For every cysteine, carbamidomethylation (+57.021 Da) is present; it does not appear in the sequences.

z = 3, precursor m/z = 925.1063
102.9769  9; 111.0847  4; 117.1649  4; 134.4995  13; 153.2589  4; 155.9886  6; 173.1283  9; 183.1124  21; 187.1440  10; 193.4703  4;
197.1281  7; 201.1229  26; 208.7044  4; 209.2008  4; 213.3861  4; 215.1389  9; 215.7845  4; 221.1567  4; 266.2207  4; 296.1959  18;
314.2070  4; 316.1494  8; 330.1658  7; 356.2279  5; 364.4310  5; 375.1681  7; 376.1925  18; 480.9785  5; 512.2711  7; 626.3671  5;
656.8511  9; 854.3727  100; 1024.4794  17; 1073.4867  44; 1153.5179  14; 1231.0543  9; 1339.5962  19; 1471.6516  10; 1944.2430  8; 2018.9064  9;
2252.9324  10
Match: VTLTDVSQTSASLMWEK(ac)PEHDGGSR
Confidence in the match: 90%
Molecular formula: C117H185N33O43S; Intensity explained: 60%; Source protein: Titin (Ttn, A2ASS6); Measured neutral mass: 2772.297 Da
Identified fragments: a2+ at 173.1283 | b2-H2O+ at 183.1124 | internal TL-CO at 187.1440 | internal TL-H2O at 197.1281 | b2+ at 201.1229 | internal TL at 215.1389 | b3-H2O+ at 296.1959 | b3+ at 314.2070 | internal TDV at 316.1494 | internal LTD at 330.1658 | y4+ at 376.1925 | b5-H2O+ at 512.2711 | y8+ at 854.3727 | y9+ at 1024.4794 | y10+ at 1153.5179 | y11+ at 1339.5962

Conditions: Sample from Mus musculus. Recorded for this sample: genotype: PABPN1 knockdown (shRNA); extract: acetyl-lysine peptide enrichment. Protease used: trypsin. These spectra were measured on Q Exactive.